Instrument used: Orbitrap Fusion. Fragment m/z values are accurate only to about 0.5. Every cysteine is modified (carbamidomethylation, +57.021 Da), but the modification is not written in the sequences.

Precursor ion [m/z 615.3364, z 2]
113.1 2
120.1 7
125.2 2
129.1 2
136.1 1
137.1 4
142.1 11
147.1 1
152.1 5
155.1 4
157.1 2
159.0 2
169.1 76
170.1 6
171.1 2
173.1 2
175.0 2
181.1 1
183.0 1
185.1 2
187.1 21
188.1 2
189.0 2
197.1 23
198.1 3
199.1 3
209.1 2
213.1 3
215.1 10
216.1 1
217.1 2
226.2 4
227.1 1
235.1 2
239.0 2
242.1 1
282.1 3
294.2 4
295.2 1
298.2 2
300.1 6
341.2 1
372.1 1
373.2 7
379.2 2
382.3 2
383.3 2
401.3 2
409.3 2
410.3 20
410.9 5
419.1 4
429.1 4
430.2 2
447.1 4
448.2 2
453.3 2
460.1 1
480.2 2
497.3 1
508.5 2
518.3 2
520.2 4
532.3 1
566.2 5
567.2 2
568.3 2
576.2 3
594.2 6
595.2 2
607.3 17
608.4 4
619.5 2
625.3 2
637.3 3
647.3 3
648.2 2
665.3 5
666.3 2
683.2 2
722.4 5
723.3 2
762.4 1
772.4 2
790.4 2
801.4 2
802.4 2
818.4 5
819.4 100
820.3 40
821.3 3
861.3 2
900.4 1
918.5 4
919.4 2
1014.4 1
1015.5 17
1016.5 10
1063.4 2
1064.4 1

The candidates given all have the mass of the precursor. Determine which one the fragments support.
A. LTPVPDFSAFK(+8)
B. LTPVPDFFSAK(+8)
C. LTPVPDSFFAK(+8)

C, i.e. LTPVPDSFFAK(+8).

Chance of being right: 0.99
Peak assignments: 120.1 immonium F, 137.1 y1-H2O, 155.1 y1, 187.1 a2, 197.1 b2-H2O, 209.1 y2-NH3, 215.1 b2, 226.2 y2, 294.2 b3-H2O, 373.2 y3, 410.3 y7++, 520.2 y4, 607.3 y5, 608.4 y5 M+1, 722.4 y6, 723.3 y6 M+1, 801.4 y7-H2O, 819.4 y7, 820.3 y7 M+1, 918.5 y8, 919.4 y8 M+1, 1015.5 y9, 1016.5 y9 M+1